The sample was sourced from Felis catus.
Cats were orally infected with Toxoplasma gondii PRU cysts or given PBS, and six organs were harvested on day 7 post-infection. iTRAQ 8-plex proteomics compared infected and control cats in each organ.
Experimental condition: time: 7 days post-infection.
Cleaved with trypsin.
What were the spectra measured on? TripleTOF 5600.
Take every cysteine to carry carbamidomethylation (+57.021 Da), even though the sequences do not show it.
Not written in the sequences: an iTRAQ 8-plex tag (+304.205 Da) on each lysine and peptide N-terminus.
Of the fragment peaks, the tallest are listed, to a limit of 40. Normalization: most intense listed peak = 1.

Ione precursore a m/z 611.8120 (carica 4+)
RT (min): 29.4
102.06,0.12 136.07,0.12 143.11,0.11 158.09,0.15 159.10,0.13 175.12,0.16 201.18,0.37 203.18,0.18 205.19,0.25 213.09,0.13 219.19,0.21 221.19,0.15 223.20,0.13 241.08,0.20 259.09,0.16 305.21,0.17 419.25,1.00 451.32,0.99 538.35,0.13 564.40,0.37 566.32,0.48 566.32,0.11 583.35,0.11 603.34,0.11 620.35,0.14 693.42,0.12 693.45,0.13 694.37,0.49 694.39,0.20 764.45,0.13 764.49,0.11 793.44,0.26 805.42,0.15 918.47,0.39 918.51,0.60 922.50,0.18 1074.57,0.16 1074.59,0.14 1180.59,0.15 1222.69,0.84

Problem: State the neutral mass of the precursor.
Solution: The neutral mass is 2443.219 Da, from (m/z − 1.00728) × 4.

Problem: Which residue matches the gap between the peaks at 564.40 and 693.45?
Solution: That is a gap of 129.05, so it matches glutamate (E) (residue mass 129.04).

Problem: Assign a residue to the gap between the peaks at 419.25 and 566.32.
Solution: Taking the difference yields 147.07, in agreement with phenylalanine (F), residue mass 147.07.

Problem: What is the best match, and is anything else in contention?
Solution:
* NFQVEEEEQNEAELK 99%

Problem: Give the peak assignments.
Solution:
imm(E)	102.06
tag ion	305.21
b1+	419.25
y1+	451.32
y2+	564.40
b2+	566.32
y3+	693.45
b3+	694.37
y4+	764.49
b4+	793.44
b5+	922.50
b7+	1180.59

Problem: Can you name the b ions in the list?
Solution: b1, b2, b3, b4, b5 and b7.

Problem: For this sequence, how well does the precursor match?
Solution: Calculated m/z 611.8155 implies an error of -5.7 ppm.

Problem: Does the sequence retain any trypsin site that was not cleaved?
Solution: Missed sites: 0.